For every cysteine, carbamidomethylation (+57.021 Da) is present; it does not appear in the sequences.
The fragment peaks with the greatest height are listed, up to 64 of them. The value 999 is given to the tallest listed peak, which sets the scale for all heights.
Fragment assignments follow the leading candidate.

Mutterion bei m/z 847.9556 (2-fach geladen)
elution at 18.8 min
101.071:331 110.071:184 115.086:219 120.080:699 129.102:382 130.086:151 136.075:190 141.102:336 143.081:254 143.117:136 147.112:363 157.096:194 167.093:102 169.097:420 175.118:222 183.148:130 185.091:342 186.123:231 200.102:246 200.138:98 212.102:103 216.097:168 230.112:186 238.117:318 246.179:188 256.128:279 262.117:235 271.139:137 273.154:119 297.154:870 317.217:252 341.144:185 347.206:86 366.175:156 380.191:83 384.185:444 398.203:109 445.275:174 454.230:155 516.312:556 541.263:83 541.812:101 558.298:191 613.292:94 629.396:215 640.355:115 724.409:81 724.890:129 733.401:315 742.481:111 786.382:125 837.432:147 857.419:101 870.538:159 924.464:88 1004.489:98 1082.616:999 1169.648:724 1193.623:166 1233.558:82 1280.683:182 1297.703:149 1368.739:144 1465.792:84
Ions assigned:
147.112,y1
246.179,y2
317.217,y3
445.275,y4
516.312,y5
629.396,y6
742.481,y7
870.538,y8
1082.616,y10
541.812,y10(2+)
1169.648,y11
1297.703,y12
1368.739,y13
1465.792,y14
733.401,y14(2+)
143.081,b2
230.112,b3
398.203,b5
613.292,b7
129.102,y1-H2O
130.086,y1-NH3
1280.683,y12-NH3
640.355,y12-H2O(2+)
724.890,y14-NH3(2+)
212.102,b3-H2O
380.191,b5-H2O
115.086,a2
141.102,int. PA-CO
157.096,int. SP-CO
169.097,int. PA
185.091,int. SP
200.102,int. AQ
216.097,int. QS
238.117,int. ASP-H2O
256.128,int. ASP
271.139,int. AQA
297.154,int. PAQ
341.144,int. PDQ
384.185,int. SPAQ
454.230,int. PDQL
101.071,imm Q
Sequence: AASPAQSPDQLIAQAVK
Certainty: 0.99
Could also be: none
Intensity explained: 75%; Backbone bonds with an ion: 14 of 16; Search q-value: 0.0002; Stretches of unproven order: P8-D9

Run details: Protein digestion was performed with trypsin. Instrument used: Q Exactive HF. Fragmentation used: HCD.